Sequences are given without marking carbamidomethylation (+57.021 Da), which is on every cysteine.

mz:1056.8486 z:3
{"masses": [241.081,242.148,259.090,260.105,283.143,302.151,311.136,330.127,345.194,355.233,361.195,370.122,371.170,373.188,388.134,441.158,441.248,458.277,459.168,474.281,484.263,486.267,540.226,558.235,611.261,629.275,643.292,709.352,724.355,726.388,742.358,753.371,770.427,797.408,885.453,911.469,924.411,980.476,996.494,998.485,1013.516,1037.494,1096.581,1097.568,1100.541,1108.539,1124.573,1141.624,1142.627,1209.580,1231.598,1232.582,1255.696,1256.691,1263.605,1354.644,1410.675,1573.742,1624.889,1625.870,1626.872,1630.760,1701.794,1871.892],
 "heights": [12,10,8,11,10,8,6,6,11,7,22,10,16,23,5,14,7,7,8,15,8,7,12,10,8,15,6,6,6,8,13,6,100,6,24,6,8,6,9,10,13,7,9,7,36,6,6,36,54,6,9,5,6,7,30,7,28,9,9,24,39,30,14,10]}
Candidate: EEEAVAIANAAEVGLAGYFYSQDPAQIWR (very strong)
Calculated monoisotopic mass: 3167.5200 Da; Precursor error: +1.3 ppm; Share of listed intensity explained: 58%; Bonds covered: 20 of 28; Protein: Succinate-semialdehyde dehydrogenase, mitochondrial (Aldh5a1, Q8BWF0); Location: 440-468; Taxon: Mus musculus; Measured neutral mass: 3167.524 Da; Order not fixed by the main ion series: A8-A10, A11-V13, P24-Q26, W28-R29
Fragment ions:
mz,ion
241.081,b2-H2O
242.148,int QI
259.090,b2
283.143,int YF-CO
311.136,int YF
330.127,int EEA
355.233,int AVAI
361.195,y2
370.122,b3-H2O
388.134,b3
441.158,b4-H2O
459.168,b4
474.281,y3
540.226,b5-H2O
558.235,b5
611.261,b6-H2O
629.275,b6
724.355,b7-H2O
742.358,b7
770.427,y6
885.453,y7
980.476,b10-H2O
996.494,y8-NH3
998.485,b10
1013.516,y8
1100.541,y9
1263.605,y10
1354.644,b14
1410.675,y11
1573.742,y12
1630.760,y13
1701.794,y14
1871.892,y16

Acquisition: This sample is of Mus musculus origin. The sample: genotype: wild type. The proteins were cleaved with trypsin. Setup: Q Exactive Plus, HCD.